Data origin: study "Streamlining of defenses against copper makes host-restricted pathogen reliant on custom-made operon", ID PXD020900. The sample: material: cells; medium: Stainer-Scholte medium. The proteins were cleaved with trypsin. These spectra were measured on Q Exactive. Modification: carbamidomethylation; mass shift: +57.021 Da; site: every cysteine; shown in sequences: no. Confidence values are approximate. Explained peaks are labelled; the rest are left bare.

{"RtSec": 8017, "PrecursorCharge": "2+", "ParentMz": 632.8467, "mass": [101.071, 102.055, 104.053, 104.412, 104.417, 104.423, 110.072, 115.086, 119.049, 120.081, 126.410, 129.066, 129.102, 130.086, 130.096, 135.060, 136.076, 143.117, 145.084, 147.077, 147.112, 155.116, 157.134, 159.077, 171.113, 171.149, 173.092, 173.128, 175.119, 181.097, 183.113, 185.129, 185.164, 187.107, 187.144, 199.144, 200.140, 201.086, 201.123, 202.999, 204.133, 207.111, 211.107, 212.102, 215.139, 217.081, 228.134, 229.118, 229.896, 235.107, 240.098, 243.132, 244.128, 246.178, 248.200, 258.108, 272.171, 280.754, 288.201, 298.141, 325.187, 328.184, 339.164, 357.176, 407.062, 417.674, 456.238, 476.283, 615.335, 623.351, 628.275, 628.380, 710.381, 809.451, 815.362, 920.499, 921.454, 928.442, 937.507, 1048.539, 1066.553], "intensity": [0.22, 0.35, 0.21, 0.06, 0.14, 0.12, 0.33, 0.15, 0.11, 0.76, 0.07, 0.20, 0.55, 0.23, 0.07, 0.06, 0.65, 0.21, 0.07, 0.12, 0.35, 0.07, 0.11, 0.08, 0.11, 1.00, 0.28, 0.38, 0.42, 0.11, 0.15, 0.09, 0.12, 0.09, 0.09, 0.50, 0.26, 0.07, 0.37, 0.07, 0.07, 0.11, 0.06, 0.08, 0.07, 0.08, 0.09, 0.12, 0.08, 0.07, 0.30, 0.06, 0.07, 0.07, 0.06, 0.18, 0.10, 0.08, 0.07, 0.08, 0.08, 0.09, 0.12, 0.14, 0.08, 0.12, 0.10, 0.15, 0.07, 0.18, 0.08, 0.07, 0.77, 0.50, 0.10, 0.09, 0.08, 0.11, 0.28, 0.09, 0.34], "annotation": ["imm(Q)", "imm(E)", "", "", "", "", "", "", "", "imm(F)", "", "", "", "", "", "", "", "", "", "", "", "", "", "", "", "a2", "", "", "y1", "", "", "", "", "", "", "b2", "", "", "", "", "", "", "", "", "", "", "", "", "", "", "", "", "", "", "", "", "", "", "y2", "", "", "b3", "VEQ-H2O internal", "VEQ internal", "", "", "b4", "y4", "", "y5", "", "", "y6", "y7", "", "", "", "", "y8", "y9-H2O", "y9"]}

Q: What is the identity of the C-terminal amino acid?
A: Arginine, written R.

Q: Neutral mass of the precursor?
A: 1263.679 Da, found by subtracting 1.00728 from the m/z and multiplying the difference by 2.

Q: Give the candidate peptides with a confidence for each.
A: VVEQVSFTSIR (very high)

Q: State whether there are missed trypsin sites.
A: Count: 0.